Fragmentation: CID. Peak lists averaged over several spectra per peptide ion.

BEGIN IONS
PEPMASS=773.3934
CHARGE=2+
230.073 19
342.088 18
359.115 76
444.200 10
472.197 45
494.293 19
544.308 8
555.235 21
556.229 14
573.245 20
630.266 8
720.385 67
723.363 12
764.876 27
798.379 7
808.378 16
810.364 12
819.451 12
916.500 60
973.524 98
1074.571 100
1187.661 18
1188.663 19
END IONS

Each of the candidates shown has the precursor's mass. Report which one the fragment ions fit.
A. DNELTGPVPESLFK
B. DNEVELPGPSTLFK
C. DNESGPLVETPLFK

The answer is A.

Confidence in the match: near certain, 99%
What each peak is: b2 at 230.073 | b3-NH3 at 342.088 | b3 at 359.115 | a4 at 444.200 | b4 at 472.197 | y4 at 494.293 | b5-H2O at 555.235 | b5-H2O isotope at 556.229 | b5 at 573.245 | b6 at 630.266 | y6 at 720.385 | precursor-NH3++ at 764.876 | b8-H2O at 808.378 | y7 at 819.451 | y8 at 916.500 | y9 at 973.524 | y10 at 1074.571 | y11 at 1187.661 | y11 isotope at 1188.663